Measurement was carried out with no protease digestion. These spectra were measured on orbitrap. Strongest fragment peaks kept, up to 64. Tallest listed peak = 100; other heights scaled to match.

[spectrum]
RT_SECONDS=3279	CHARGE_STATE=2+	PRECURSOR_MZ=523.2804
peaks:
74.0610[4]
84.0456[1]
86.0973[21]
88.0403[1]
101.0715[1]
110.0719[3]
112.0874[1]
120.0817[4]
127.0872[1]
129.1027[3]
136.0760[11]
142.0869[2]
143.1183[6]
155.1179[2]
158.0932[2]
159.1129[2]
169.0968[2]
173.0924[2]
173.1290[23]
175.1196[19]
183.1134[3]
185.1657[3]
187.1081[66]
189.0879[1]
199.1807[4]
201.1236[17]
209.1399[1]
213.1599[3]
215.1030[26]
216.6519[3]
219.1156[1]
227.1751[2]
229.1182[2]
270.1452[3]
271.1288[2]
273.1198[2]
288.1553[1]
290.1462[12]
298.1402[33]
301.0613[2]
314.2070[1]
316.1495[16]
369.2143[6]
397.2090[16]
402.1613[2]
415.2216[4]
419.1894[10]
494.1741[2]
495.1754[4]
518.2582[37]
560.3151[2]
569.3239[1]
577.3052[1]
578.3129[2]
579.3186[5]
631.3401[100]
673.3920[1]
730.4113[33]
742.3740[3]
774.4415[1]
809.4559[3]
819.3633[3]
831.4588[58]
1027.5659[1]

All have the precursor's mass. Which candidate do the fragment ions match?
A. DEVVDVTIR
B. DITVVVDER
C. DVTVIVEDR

Choice C, DVTVIVEDR. Matched fragment ions of the b and y series: 1 for A, 4 for B and 10 for C.

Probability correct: 99%
Fragment matches:
- 175.1196: y1
- 290.1462: y2
- 419.1894: y3
- 518.2582: y4
- 631.3401: y5
- 730.4113: y6
- 831.4588: y7
- 215.1030: b2
- 316.1495: b3
- 415.2216: b4
- 158.0932: y1-NH3
- 273.1198: y2-NH3
- 402.1613: y3-NH3
- 298.1402: b3-H2O
- 397.2090: b4-H2O
- 88.0403: a1
- 187.1081: a2
- 288.1553: a3
- 173.1290: internal VT-CO
- 183.1134: internal VT-H2O
- 185.1657: internal VI-CO
- 201.1236: internal VT
- 213.1599: internal VI
- 229.1182: internal VE
- 314.2070: internal TVI
- 74.0610: immonium T
- 84.0456: immonium E-H2O
- 86.0973: immonium L/I
- 112.0874: immonium R-NH3